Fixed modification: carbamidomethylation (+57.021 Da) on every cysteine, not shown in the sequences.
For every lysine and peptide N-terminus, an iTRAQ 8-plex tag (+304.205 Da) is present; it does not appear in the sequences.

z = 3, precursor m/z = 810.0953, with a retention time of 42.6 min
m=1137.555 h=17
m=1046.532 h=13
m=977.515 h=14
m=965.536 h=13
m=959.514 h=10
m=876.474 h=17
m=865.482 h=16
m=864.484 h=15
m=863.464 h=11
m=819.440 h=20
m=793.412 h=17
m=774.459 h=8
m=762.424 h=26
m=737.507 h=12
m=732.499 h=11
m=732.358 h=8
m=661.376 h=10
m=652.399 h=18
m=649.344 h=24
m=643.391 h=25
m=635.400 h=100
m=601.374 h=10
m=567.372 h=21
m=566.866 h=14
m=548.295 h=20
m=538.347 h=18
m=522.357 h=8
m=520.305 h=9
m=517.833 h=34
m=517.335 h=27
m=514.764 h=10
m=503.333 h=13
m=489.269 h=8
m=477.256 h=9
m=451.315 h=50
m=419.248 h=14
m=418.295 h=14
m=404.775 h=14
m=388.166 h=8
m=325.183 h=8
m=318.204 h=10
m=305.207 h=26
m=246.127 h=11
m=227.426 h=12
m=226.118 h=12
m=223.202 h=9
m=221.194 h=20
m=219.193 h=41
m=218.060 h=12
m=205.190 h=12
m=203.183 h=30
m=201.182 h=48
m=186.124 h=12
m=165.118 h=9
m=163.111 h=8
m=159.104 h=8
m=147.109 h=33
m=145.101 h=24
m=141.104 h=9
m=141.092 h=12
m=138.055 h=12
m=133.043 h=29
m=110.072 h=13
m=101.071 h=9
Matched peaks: 133.043 is imm C(cam), 318.204 is y3(2+), 388.166 is CLN internal, 419.248 is b1, 451.315 is y1, 520.305 is a2, 538.347 is y2, 548.295 is b2, 635.400 is y3, 649.344 is b3, 762.424 is b4, 819.440 is b5, 876.474 is b6, 959.514 is b7-18, 965.536 is y6, 977.515 is b7, 1137.555 is b8
Leading candidate: NETLGGTCLNVGCIPSK, probability 0.99
Formula: C88[13C]14H174N28[15N]2O33S2
Share of listed intensity explained: 35%
Backbone bonds with an ion: 12 of 16
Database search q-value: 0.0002
Measured neutral mass: 2427.264 Da
Order not fixed by the main ion series: L9-V11, G12-I14

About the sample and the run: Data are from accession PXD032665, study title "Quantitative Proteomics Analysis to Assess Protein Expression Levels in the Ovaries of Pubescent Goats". The sample was prepared from Capra hircus. The proteins underwent trypsin digestion. MS/MS acquired on Q Exactive HF.